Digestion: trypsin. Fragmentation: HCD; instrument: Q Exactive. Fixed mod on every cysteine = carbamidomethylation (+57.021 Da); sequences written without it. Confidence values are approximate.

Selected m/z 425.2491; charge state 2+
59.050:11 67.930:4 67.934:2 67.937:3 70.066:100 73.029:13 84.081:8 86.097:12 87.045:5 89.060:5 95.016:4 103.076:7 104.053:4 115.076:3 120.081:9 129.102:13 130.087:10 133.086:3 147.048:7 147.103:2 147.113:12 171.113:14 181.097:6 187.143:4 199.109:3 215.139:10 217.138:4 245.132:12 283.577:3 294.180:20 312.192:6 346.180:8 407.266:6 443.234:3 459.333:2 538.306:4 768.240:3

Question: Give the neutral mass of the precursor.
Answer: 848.484 Da. Working: subtract the proton mass 1.00728 from the m/z, then multiply by 2.

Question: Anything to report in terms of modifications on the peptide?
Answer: Nope.

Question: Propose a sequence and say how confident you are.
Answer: {"PTLMLFK": "confident, 98%"}

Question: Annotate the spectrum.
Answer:
  70.066 P immonium
  84.081 K-NH3 immonium
  86.097 L/I immonium
  104.053 M immonium
  120.081 F immonium
  129.102 y1-H2O+
  130.087 y1-NH3+
  147.113 y1+
  171.113 a2+
  181.097 b2-H2O+
  187.143 internal TL-CO
  199.109 b2+
  215.139 internal TL
  217.138 internal LM-CO
  245.132 internal LM
  294.180 y2+
  312.192 b3+
  346.180 internal TLM
  407.266 y3+
  443.234 b4+
  538.306 y4+

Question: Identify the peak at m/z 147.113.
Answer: The peak at m/z 147.113 is y1+: the last residue (K), charge 1+.